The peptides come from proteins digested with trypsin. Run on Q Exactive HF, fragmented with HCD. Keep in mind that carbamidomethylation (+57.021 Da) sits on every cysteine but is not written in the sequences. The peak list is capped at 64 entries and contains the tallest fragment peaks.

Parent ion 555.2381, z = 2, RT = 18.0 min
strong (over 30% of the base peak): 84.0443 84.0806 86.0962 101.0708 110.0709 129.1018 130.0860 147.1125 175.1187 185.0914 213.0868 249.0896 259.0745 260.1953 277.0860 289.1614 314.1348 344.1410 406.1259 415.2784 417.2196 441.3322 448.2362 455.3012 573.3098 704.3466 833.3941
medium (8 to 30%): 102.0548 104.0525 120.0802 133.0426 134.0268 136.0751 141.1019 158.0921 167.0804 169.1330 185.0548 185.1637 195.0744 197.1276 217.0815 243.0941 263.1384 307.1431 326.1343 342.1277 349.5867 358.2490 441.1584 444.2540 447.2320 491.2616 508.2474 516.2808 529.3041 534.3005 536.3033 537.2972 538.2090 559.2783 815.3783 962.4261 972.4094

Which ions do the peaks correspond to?
| m/z | ion |
|---|---|
| 84.0443 | imm E-H2O |
| 101.0708 | imm Q |
| 102.0548 | imm E |
| 104.0525 | imm M |
| 158.0921 | y_1-NH3 |
| 175.1187 | y_1 |
| 213.0868 | b_2-CH4SO |
| 249.0896 | a_2 |
| 259.0745 | b_2-H2O |
| 277.0860 | b_2 |
| 289.1614 | y_3 |
| 342.1277 | b_3-CH4SO |
| 406.1259 | b_3 |
| 417.2196 | y_4 |
| 516.2808 | y_5 |
| 573.3098 | y_6 |
| 704.3466 | y_7 |
| 815.3783 | y_8-H2O |
| 833.3941 | y_8 |
| 962.4261 | y_9 |

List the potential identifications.
M[Oxidation]EEMGVQGGR, almost certain